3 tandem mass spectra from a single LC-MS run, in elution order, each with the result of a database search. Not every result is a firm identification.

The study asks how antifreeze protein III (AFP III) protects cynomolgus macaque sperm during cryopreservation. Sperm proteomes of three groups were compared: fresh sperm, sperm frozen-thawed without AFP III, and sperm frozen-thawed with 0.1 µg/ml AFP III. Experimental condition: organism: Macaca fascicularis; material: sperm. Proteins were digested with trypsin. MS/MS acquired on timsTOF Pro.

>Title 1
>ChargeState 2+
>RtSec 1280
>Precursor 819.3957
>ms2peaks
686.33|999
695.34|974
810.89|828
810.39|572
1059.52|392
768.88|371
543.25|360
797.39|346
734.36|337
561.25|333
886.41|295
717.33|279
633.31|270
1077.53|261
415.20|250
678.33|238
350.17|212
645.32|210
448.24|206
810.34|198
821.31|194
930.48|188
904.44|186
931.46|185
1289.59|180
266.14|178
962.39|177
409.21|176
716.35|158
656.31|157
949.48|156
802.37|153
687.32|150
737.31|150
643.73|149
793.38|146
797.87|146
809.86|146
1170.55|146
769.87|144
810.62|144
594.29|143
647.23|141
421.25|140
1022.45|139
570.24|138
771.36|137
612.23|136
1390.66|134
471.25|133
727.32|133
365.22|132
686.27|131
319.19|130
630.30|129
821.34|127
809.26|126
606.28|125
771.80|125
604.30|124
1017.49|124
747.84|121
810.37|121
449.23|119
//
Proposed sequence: none found

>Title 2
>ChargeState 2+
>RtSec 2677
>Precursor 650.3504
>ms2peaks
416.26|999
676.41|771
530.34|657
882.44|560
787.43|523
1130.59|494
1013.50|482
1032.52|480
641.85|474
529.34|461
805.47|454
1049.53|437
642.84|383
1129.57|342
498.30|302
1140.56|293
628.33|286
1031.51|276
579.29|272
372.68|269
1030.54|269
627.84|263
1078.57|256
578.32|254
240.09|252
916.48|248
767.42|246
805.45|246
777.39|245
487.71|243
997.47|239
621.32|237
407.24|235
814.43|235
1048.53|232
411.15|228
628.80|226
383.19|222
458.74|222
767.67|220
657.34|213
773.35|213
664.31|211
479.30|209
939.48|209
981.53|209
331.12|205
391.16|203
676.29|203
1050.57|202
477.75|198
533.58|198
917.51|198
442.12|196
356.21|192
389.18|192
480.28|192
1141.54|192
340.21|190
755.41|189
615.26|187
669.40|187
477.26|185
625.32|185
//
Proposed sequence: GIVNEQ[Ammonia-loss]FLLQR
ID confidence: 75%
Labelled peaks:
* 416.26 = y3
* 458.74 = y7++
* 529.34 = y4
* 676.41 = y5
* 787.43 = y6
* 916.48 = y7
* 1013.50 = y8-NH3

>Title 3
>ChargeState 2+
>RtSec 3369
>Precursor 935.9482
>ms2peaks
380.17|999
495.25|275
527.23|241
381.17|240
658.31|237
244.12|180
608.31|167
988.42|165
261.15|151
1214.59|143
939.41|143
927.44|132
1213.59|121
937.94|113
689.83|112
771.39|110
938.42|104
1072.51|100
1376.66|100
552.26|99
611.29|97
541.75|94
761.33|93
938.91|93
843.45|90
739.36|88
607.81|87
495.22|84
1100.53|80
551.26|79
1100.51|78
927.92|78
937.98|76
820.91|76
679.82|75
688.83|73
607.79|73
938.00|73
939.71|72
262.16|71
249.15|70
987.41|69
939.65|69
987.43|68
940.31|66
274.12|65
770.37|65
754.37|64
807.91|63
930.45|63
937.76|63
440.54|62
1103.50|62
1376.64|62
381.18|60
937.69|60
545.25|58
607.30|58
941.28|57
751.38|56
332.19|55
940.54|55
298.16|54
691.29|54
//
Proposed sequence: HPYFYAPE[Dehydrated]LLYYANK
ID confidence: 35%
Labelled peaks:
* 244.12 = y2-NH3
* 261.15 = y2
* 332.19 = y3
* 380.17 = b3-H2O
* 495.25 = y4
* 527.23 = b4-H2O
* 541.75 = b9-H2O++
* 545.25 = b4
* 607.30 = b10++
* 607.81 = b10++ iso1
* 658.31 = y5
* 679.82 = b11-H2O++
* 688.83 = b11++
* 754.37 = y6-NH3
* 761.33 = b6-H2O
* 770.37 = b12++
* 771.39 = y6
* 927.44 = p-NH3++
* 987.43 = b8
* 1072.51 = a9
* 1100.51 = b9
* 1213.59 = b10
* 1214.59 = b10 iso1
* 1376.66 = b11